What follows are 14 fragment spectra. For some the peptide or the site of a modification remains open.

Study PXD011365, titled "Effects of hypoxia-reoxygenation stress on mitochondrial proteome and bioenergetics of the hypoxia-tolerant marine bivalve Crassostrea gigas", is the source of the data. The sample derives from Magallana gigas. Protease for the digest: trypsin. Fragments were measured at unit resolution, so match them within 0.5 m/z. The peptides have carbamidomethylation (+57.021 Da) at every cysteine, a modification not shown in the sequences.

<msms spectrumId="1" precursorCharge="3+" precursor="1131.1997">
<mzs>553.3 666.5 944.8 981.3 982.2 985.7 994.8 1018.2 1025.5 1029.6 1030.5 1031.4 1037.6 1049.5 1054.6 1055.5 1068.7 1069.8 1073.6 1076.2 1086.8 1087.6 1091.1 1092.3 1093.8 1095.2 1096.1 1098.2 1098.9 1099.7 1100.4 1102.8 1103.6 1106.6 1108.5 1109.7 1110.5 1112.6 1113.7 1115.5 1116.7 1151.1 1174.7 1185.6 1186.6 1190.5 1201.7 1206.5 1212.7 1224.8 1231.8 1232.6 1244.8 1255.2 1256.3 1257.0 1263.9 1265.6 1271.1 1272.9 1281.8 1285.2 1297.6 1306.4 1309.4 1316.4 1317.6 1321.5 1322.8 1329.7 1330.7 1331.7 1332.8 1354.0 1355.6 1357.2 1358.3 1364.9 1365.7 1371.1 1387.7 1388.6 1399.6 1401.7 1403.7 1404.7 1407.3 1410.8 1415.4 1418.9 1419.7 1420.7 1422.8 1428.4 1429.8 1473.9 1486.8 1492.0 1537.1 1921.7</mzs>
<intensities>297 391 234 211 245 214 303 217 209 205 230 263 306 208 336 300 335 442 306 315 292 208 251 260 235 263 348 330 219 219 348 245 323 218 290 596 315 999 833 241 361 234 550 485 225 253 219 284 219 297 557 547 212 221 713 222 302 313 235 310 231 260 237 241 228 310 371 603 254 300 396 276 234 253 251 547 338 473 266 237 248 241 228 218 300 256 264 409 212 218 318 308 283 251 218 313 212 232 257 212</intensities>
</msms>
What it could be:
1) CSKPVIAAVNGFALGGGCEVAM(+15.99)MCDIIYAGDK at M+1 (moderate)
2) CSKPVIAAVNGFALGGGCEVAMM(+15.99)CDIIYAGDK at M+1 (very weak)
3) CSKPVIAAVN(+0.98)GFALGGGCEVAM(+15.99)MCDIIYAGDK (very weak)
Identified fragments under the best match: [(1185.6, "y10"), (666.5, "y6"), (1054.6, "y9"), (1103.6, "b22++"), (1419.7, "b27++"), (994.8, "b20++"), (1403.7, "y12"), (553.3, "y5"), (1537.1, "b29++"), (1404.7, "y12 isotope"), (982.2, "y18++"), (1186.6, "y10 isotope"), (985.7, "b20-H2O++"), (1244.8, "b12")]

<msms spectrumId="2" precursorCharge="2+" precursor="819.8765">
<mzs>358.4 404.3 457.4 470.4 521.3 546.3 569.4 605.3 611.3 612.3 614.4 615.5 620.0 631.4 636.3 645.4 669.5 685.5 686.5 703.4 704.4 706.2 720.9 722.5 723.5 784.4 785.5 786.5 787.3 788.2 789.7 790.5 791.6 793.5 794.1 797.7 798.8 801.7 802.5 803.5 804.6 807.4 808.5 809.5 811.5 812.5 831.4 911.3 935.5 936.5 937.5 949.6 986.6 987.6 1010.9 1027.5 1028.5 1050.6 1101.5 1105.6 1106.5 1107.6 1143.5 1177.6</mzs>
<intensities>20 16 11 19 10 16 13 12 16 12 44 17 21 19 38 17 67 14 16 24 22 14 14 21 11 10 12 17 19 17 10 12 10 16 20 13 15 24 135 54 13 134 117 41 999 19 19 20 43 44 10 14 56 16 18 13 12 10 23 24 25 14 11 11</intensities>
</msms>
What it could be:
1) ACTEAGLQPVCFER at M+1 (moderate)
Identified fragments: [(807.4, "y6"), (935.5, "y7"), (703.4, "b7"), (1105.6, "y9")]

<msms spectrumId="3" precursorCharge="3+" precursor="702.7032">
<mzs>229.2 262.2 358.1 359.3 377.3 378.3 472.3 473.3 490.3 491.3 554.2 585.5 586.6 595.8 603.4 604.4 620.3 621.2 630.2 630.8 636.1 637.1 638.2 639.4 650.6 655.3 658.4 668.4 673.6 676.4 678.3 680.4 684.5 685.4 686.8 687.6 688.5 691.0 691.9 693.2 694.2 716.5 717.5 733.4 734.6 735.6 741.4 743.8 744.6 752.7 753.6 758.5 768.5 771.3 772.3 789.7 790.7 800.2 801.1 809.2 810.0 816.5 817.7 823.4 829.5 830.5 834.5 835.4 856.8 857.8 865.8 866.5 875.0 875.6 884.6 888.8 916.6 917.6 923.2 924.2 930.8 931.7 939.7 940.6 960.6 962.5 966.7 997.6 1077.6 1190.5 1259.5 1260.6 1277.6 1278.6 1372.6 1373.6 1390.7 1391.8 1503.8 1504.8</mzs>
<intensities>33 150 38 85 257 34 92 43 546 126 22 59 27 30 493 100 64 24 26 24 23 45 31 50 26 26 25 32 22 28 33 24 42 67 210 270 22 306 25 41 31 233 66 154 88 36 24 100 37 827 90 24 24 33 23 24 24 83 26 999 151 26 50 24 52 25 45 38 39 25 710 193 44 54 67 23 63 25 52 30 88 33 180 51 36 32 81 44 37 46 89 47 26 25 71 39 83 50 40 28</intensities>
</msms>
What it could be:
1) DLQ(+0.98)DFLTQDLSLILLDSR (very strong)
Identified fragments: [(809.2, "b14++"), (752.7, "b13++"), (865.8, "b15++"), (490.3, "y4"), (603.4, "y5"), (687.6, "y12++"), (377.3, "y3"), (716.5, "y6"), (939.7, "y16++"), (733.4, "b6"), (262.2, "y2"), (491.3, "y4 isotope"), (604.4, "y5 isotope"), (743.8, "y13++ or b13-H2O++"), (472.3, "y4-H2O"), (930.8, "y16-H2O++"), (734.6, "b6 isotope"), (359.3, "y3-H2O"), (1390.7, "b12"), (800.2, "b14-H2O++"), (966.7, "b17++"), (717.5, "y6 isotope"), (620.3, "b5"), (916.6, "y8"), (829.5, "y7"), (1391.8, "b12 isotope"), (817.7, "y14++"), (639.4, "b11++"), (834.5, "b7"), (1503.8, "b13"), (358.1, "b3"), (1077.6, "b9"), (378.3, "y3 isotope"), (229.2, "b2"), (962.5, "b8"), (1504.8, "b13 isotope"), (1277.6, "b11"), (917.6, "y8 isotope"), (1278.6, "b11 isotope"), (830.5, "y7 isotope"), (621.2, "b5 isotope")]

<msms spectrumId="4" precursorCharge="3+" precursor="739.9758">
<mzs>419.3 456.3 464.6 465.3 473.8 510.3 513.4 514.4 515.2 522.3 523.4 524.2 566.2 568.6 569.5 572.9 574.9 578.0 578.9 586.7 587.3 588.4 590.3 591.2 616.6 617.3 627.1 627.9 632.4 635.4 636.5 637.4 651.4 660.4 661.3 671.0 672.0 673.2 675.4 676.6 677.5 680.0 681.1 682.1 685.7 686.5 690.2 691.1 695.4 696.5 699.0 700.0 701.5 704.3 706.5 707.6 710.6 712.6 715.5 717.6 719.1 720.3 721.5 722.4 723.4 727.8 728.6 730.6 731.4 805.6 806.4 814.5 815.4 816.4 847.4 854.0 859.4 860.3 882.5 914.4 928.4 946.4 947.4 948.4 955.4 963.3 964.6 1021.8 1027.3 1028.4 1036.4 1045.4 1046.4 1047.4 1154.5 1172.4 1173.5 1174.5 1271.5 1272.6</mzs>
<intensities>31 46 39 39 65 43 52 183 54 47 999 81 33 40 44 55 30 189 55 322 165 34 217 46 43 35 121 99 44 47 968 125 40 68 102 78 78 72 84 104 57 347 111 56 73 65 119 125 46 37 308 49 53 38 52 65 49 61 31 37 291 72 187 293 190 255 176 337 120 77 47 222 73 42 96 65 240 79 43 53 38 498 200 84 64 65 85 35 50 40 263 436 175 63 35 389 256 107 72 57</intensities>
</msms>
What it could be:
1) GRENESGESPEPTQEGNEDR at M+1 (strong)
Identified fragments: [(523.4, "y9++"), (636.5, "y11++"), (946.4, "b9"), (1045.4, "y9"), (1172.4, "b11"), (680.0, "y12++"), (586.7, "b11++"), (1173.5, "b11 isotope"), (859.4, "b8"), (814.5, "b15++"), (590.3, "y5"), (947.4, "b9 isotope"), (1046.4, "y9 isotope"), (847.4, "y7"), (964.6, "b18++"), (948.4, "y8"), (860.3, "b8 isotope"), (1271.5, "y11"), (1272.6, "y11 isotope"), (591.2, "y5 isotope"), (928.4, "b9-H2O"), (1154.5, "b11-H2O")]

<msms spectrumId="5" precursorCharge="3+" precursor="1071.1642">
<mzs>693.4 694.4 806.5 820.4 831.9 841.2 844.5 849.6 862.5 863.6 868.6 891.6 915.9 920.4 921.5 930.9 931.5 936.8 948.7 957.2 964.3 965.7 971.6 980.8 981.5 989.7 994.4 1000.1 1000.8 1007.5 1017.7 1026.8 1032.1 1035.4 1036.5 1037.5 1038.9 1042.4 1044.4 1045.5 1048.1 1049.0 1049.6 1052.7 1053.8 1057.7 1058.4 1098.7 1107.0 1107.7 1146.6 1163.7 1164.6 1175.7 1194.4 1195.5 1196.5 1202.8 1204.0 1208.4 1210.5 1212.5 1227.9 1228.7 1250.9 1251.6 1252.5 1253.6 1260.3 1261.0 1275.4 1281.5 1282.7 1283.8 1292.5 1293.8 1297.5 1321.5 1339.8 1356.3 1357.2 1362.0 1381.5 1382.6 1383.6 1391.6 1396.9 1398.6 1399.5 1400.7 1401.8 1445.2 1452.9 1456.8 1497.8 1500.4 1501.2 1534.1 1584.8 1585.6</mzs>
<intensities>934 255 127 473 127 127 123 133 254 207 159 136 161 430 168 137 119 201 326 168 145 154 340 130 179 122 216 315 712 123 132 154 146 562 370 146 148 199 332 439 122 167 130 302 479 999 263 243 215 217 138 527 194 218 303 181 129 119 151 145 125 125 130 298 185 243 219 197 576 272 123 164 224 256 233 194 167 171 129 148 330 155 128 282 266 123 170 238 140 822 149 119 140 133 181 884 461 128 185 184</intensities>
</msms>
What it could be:
1) LVSLSEQELVDCDKVDEGCN(+0.98)GGLPSQAYK (very strong)
Identified fragments: [(1057.7, "y19++"), (693.4, "y6"), (1500.4, "y27++"), (1260.3, "b23++"), (1035.4, "y10"), (1163.7, "y21++"), (920.4, "y9"), (1036.5, "y10 isotope"), (971.6, "y26+++ or b17-H2O++"), (1000.1, "y18++"), (694.4, "y6 isotope"), (862.5, "y16++"), (1107.0, "y20++"), (921.5, "y9 isotope"), (915.9, "b16++"), (1146.6, "b20++"), (1456.8, "y26++"), (1227.9, "y22++"), (1381.5, "y13"), (806.5, "y7")]

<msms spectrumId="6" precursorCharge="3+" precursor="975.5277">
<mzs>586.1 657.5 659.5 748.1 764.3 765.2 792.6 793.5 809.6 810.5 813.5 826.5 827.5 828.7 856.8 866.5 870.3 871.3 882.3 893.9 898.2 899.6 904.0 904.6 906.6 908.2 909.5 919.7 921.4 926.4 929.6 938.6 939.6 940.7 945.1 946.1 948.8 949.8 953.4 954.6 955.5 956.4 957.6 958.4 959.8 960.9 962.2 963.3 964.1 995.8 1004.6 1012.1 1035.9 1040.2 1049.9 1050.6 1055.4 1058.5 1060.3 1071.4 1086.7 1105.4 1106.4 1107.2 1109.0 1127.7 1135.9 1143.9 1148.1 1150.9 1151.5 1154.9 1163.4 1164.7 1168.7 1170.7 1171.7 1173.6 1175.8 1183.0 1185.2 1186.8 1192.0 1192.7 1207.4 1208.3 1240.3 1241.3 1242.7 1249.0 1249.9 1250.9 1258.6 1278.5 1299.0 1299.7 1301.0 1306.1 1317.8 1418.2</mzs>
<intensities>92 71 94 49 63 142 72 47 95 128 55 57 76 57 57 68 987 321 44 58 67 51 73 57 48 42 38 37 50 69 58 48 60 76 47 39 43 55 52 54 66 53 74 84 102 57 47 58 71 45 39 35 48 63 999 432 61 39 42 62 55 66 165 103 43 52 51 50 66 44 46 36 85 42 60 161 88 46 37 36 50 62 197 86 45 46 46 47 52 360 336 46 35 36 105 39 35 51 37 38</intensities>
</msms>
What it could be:
1) TNLVN(+0.98)GNIYPVPNPLFPFLGVHFTPR (weak)
2) TNLVNGNIYPVPNPLFPFLGVHFTPR at M+1 (very weak)
3) TNLVNGN(+0.98)IYPVPNPLFPFLGVHFTPR (very weak)
Deamidation and a 13C precursor both add about 1 Da.
Identified fragments under the best match: [(1049.9, "y18++"), (870.3, "y15++"), (1249.0, "y22++"), (1192.0, "y21++"), (1106.4, "y19++"), (1170.7, "y10"), (810.5, "b8-NH3"), (1299.0, "y23++"), (809.6, "b8-H2O"), (659.5, "y11++"), (586.1, "y10++"), (1171.7, "y10 isotope"), (1163.4, "y20++"), (827.5, "b8"), (657.5, "y5"), (813.5, "y7"), (1317.8, "y11")]

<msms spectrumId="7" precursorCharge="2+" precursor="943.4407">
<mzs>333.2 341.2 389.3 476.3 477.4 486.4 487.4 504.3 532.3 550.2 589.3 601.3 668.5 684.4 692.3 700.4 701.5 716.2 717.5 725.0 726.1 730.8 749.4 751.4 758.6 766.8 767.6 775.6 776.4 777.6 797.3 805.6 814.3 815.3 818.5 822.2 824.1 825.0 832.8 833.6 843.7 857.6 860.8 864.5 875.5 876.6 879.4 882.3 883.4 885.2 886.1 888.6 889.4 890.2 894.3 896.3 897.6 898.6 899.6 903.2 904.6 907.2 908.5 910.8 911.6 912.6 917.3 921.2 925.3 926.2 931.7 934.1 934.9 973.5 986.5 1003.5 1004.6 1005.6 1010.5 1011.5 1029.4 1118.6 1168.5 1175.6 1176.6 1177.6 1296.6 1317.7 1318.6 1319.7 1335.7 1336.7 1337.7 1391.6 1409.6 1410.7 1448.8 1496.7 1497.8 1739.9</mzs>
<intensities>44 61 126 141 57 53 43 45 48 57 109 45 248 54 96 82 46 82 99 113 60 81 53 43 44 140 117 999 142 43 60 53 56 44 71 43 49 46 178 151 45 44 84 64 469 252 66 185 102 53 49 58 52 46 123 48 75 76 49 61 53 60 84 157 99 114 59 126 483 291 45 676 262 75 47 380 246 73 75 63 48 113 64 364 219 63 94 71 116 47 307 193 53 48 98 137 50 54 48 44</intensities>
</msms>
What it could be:
1) GYDTLCGDKGTQLSGGQK at M+1 (very strong)
Identified fragments: [(775.6, "y15++"), (934.1, "precursor-H2O++"), (875.5, "y9"), (1003.5, "y10"), (1175.6, "y12"), (1335.7, "y13"), (876.6, "y9 isotope"), (668.5, "y13++"), (1004.6, "y10 isotope"), (1176.6, "y12 isotope"), (1336.7, "y13 isotope"), (882.3, "b8"), (832.8, "y16++"), (476.3, "y5"), (389.3, "y4"), (1318.6, "y13-NH3"), (725.0, "y14++"), (1118.6, "y11"), (589.3, "y6"), (883.4, "b8 isotope"), (717.5, "y7"), (1409.6, "b13"), (692.3, "b6-H2O"), (1296.6, "b12"), (700.4, "y7-NH3"), (1010.5, "b9"), (818.5, "y8"), (1317.7, "y13-H2O"), (864.5, "b8-H2O"), (1168.5, "b11"), (550.2, "b5"), (477.4, "y5 isotope"), (1496.7, "b14"), (749.4, "b7-H2O"), (1448.8, "y14"), (532.3, "b5-H2O"), (1391.6, "b13-H2O"), (1497.8, "b14 isotope"), (1319.7, "y13-NH3 isotope"), (986.5, "y10-NH3"), (701.5, "y7-NH3 isotope")]

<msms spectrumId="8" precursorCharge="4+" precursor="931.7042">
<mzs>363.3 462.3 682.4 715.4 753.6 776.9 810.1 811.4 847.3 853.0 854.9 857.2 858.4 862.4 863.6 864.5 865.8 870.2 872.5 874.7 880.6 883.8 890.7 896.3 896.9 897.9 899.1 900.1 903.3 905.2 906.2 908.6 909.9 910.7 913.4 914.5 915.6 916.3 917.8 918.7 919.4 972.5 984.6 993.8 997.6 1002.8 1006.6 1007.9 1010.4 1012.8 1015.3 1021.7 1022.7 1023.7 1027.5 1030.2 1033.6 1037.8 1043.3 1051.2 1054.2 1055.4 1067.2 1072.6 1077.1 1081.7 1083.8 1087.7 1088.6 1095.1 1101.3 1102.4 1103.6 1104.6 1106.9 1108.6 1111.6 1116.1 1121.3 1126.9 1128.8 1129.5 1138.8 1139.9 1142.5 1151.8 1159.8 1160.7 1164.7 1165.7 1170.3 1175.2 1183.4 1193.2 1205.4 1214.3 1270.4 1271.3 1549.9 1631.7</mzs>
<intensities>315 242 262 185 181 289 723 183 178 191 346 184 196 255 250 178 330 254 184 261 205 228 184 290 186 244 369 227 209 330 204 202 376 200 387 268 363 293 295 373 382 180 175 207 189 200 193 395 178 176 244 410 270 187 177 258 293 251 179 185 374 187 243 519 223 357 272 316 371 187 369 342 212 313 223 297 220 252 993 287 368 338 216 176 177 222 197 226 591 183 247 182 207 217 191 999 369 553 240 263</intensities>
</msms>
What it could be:
1) ILCEENESPESVSEKVIEALAVLEEDQGYVSTR at M+1 (strong)
Identified fragments: [(1214.3, "b22++"), (810.1, "y7"), (1164.7, "b21++"), (1072.6, "b19++"), (1054.2, "y9"), (1270.4, "b23++"), (1128.8, "b20++"), (915.6, "b16++"), (870.2, "b7-H2O"), (1549.9, "b28++"), (1183.4, "y10"), (972.5, "b17++")]

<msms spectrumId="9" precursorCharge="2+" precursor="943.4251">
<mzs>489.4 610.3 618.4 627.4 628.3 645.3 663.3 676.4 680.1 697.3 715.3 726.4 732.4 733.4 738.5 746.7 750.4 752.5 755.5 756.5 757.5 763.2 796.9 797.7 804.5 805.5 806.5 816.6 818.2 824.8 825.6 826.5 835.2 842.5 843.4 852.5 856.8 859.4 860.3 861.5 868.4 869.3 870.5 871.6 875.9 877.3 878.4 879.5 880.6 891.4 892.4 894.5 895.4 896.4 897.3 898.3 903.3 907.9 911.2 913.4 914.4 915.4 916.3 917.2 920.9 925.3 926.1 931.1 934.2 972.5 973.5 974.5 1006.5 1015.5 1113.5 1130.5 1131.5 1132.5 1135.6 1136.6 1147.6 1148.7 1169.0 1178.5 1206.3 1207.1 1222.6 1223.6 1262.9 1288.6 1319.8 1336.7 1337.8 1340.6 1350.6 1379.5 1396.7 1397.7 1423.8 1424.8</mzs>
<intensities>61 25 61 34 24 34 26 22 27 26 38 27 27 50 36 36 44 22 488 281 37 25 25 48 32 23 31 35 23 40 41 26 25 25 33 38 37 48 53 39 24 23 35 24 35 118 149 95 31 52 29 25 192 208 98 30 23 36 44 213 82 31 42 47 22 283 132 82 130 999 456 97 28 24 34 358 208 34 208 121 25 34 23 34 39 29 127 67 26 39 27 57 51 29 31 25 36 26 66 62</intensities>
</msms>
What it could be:
1) GDTSTSNSYPEQEGSVVK at M+1 (strong)
Identified fragments: [(972.5, "y9"), (973.5, "y9 isotope"), (913.4, "b9"), (1135.6, "y10"), (896.4, "b9-NH3"), (895.4, "b9-H2O"), (934.2, "precursor-H2O++"), (1222.6, "y11"), (1136.6, "y10 isotope"), (897.3, "b9-NH3 isotope"), (914.4, "b9 isotope"), (1223.6, "y11 isotope"), (618.4, "y6"), (489.4, "y5"), (1336.7, "y12"), (1337.8, "y12 isotope"), (733.4, "b8-NH3"), (1396.7, "b13"), (645.3, "b7-H2O"), (732.4, "b8-H2O"), (663.3, "b7"), (1397.7, "b13 isotope"), (1379.5, "b13-NH3")]

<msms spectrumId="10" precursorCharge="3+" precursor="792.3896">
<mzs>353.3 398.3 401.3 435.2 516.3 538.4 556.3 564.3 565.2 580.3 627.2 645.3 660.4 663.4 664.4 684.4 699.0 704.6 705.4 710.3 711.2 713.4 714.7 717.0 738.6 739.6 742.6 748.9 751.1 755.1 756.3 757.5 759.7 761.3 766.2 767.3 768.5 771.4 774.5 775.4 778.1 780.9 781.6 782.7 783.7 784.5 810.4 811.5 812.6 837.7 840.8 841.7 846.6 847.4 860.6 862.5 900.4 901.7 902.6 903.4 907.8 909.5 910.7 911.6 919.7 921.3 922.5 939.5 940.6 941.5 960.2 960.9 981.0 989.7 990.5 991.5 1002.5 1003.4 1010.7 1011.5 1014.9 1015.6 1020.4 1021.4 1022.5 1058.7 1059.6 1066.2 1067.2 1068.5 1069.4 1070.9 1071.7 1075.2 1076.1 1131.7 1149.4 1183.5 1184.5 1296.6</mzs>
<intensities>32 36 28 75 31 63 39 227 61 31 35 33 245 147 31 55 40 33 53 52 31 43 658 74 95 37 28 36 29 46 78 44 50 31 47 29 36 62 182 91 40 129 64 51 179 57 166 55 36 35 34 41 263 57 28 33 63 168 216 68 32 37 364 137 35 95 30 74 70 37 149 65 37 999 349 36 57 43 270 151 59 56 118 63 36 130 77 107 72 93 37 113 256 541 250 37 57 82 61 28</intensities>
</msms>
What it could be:
1) LLETVQDTGNYLQN(+0.98)GLHEMAK (strong)
Identified fragments: [(1075.2, "y19++"), (910.7, "y16++"), (1010.7, "y18++"), (846.6, "y15++"), (1071.7, "b10"), (960.2, "y17++"), (1066.2, "y19-H2O++"), (738.6, "y13++ or b13++"), (538.4, "b5-H2O"), (684.4, "b6"), (556.3, "b5")]

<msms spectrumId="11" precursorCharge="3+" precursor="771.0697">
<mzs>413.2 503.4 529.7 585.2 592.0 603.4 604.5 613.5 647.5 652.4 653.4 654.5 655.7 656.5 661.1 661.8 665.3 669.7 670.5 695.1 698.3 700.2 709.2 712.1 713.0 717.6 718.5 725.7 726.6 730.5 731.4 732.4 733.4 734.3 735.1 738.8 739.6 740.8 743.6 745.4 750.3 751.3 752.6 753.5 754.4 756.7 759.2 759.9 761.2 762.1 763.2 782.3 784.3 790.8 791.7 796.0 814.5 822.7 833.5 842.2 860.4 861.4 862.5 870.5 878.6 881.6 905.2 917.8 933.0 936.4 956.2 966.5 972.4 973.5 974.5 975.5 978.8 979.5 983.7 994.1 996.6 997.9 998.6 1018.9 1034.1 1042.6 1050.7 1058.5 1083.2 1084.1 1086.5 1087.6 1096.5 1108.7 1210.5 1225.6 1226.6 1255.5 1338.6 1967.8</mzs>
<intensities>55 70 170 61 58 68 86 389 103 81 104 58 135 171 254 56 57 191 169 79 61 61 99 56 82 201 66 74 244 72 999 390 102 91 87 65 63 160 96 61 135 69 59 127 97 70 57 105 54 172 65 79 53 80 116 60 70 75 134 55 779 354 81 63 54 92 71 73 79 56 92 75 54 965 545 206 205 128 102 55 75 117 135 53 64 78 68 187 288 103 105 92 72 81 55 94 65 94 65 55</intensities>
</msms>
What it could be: no reliable match

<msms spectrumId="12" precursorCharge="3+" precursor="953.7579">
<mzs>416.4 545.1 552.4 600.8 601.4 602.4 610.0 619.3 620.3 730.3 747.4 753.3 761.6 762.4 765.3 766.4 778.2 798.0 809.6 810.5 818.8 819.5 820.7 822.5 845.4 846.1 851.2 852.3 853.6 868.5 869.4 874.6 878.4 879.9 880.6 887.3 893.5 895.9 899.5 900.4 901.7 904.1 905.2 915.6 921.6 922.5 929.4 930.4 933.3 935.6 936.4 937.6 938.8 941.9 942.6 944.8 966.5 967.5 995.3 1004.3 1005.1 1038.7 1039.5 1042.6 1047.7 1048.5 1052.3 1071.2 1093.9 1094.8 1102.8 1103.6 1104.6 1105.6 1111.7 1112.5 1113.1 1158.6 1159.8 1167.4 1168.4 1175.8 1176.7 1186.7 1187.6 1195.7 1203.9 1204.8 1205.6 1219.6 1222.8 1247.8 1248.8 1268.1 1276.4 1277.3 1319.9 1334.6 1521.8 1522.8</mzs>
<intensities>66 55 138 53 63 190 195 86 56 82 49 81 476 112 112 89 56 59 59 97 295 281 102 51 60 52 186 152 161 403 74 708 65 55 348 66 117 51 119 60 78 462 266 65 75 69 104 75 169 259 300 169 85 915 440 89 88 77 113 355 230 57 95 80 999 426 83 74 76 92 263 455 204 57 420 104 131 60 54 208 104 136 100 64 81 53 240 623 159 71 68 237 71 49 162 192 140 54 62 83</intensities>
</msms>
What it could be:
1) YGSGSGQQSVTAVDSTDDHNSYWQIR at M+1 (weak)
2) YGSGSGQQSVTAVDSTDDHN(+0.98)SYWQIR (very weak)
3) YGSGSGQQSVTAVDSTDDHNSYWQ(+0.98)IR (very weak)
Identified fragments under the best match: [(1047.7, "y18++ or b21++"), (761.6, "y12++"), (904.1, "y15++"), (1103.6, "y8"), (1111.7, "y19++"), (868.5, "y14++"), (1004.3, "y17++ or b20++"), (818.8, "y13++"), (1203.9, "y21++"), (1247.8, "y22++"), (1104.6, "y8 isotope"), (610.0, "y9++"), (602.4, "y4"), (851.2, "y23+++"), (1276.4, "y23++"), (1319.9, "y24++"), (552.4, "y8++"), (1175.8, "y20++"), (765.3, "y5 or b8"), (820.7, "b17++"), (966.5, "y7"), (619.3, "b7-H2O"), (1052.3, "b11"), (416.4, "y3"), (878.4, "b18++"), (1521.8, "y12")]

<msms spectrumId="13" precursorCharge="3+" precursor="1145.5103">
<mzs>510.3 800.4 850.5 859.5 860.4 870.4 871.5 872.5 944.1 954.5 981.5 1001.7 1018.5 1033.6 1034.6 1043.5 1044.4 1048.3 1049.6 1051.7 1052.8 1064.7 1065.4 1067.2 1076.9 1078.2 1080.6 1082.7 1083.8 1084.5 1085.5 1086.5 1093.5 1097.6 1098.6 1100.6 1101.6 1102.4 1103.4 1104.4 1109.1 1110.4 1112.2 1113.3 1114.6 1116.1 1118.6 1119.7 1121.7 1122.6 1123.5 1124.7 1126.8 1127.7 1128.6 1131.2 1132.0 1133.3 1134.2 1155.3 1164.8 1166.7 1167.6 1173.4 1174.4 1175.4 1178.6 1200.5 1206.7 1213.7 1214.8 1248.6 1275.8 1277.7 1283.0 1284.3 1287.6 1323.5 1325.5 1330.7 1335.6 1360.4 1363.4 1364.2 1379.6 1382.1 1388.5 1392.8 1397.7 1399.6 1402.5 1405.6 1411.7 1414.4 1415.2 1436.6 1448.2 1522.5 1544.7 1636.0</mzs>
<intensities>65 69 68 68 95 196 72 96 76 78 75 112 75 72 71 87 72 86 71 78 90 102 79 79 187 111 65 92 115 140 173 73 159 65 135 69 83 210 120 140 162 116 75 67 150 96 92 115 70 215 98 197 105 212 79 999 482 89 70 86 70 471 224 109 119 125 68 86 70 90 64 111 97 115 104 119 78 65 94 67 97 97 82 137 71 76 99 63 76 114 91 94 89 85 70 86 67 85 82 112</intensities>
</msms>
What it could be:
1) SSWVM(+15.99)TCAYAPSGSYVACGGLDN(+0.98)ICSIYSLK (weak)
2) SSWVM(+15.99)TCAYAPSGSYVACGGLDNICSIYSLK at M+1 (very weak)
Deamidation and a 13C precursor both add about 1 Da.
Identified fragments under the best match: [(1131.2, "y21++"), (1166.7, "y22++"), (1102.4, "b9"), (870.4, "y7"), (1084.5, "b9-H2O"), (1364.2, "y25++"), (1098.6, "y9"), (1103.4, "b9 isotope"), (1284.3, "y24++"), (1248.6, "y23++"), (1173.4, "b10"), (1283.0, "b24++"), (1213.7, "y10"), (1414.4, "b13 or y26++"), (1544.7, "b28++"), (871.5, "y7 isotope"), (1080.6, "y9-H2O"), (510.3, "y4"), (1214.8, "y10 isotope")]

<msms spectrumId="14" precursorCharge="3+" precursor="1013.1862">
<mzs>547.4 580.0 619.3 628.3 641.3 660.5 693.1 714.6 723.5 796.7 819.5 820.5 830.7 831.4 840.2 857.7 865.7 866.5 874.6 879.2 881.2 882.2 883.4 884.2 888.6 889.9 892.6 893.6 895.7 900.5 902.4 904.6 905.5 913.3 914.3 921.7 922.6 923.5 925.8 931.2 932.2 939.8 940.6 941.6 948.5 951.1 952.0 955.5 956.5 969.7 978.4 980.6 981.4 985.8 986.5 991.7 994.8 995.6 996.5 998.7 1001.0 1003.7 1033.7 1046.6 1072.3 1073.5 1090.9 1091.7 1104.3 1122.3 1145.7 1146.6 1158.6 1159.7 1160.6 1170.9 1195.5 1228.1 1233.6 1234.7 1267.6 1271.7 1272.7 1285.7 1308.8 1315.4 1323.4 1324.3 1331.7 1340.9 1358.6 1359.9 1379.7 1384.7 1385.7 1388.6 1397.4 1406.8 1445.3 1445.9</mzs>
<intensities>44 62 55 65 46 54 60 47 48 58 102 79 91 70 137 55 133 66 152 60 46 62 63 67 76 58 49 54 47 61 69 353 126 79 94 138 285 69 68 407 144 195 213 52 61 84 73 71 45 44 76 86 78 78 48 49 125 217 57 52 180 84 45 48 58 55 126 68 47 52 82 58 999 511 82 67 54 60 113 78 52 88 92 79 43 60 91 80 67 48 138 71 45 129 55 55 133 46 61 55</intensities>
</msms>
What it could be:
1) YLEKENQQTVTEQSSLPLESLIDFPK at M+1 (very strong)
Identified fragments: [(1158.6, "y10"), (1159.7, "y10 isotope"), (931.2, "b16-H2O++"), (939.8, "b16++"), (874.6, "b15-H2O++"), (1358.6, "y12"), (840.2, "b14++"), (1397.4, "b24++"), (1233.6, "b10"), (819.5, "y7"), (1271.7, "y11"), (1234.7, "b10 isotope"), (948.5, "y8"), (619.3, "y5")]